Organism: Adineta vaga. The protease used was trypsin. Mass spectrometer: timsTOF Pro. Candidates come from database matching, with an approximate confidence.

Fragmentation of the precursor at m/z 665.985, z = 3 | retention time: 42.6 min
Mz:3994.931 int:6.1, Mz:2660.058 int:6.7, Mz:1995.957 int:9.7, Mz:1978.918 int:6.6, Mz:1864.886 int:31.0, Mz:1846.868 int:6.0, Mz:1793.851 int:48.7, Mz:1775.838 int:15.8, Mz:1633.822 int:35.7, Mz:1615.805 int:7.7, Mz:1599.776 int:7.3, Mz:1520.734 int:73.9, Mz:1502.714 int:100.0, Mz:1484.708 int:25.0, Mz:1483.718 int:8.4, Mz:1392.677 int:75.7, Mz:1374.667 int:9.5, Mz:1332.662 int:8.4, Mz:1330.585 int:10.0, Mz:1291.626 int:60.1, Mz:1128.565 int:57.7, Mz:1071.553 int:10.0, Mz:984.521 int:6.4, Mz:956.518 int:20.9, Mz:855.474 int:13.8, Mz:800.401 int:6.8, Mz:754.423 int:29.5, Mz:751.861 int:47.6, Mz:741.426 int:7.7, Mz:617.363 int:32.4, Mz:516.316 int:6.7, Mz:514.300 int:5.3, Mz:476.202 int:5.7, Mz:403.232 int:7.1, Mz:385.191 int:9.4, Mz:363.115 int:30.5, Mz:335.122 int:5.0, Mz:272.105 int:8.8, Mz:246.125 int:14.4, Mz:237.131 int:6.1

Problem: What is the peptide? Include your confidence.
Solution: MAC(+57.02)IQTYGDTTHTLVER
Probability correct: 99%

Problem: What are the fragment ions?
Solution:
335.122  a3
363.115  b3
403.232  y3
476.202  b4
516.316  y4
617.363  y5
751.861  y13-H2O 2+
754.423  y6
855.474  y7
956.518  y8
1071.553  y9
1128.565  y10
1291.626  y11
1374.667  y12-H2O
1392.677  y12
1502.714  y13-H2O
1520.734  y13
1615.805  y14-H2O
1633.822  y14
1775.838  y15-H2O
1793.851  y15
1846.868  y16-H2O
1864.886  y16

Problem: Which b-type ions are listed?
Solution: b3 and b4.

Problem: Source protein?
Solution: 4-hydroxyphenylpyruvate dioxygenase (KXQ929_LOCUS22871, A0A819HJQ7, Adineta steineri), residues 124 to 140 (other genes whose proteins hold it: 3).